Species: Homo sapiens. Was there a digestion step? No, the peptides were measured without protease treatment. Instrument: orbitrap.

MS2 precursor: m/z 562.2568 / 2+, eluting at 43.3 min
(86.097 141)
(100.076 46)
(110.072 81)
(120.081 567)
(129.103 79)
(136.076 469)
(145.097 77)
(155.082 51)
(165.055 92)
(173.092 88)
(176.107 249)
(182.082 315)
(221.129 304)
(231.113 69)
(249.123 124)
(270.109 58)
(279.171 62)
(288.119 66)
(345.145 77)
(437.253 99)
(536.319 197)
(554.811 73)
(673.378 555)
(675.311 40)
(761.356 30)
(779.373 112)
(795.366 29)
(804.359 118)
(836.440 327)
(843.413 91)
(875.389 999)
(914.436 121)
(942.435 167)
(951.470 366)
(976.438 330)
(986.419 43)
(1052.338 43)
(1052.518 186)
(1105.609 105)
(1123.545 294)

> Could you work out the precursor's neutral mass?
Take the m/z, subtract 1.00728, multiply what remains by 2, and you get 1122.499 Da.

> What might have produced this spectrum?
FTAERSSYY
Confidence in the match: 0.99

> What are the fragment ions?
182.082 y1, 345.145 y2, 675.311 y5, 804.359 y6, 875.389 y7, 976.438 y8, 249.123 b2, 779.373 b7, 942.435 b8, 231.113 b2-H2O, 761.356 b7-H2O, 221.129 a2, 914.436 a8, 120.081 imm(F), 136.076 imm(Y)
Probably mixed in: ATDYHVRVY, charge 2, m/z 562.28; its peaks: 173.092 b2, 288.119 b3, 437.253 y3, 536.319 y4, 673.378 y5, 836.440 y6, 843.413 b7, 951.470 y7, 1052.518 y8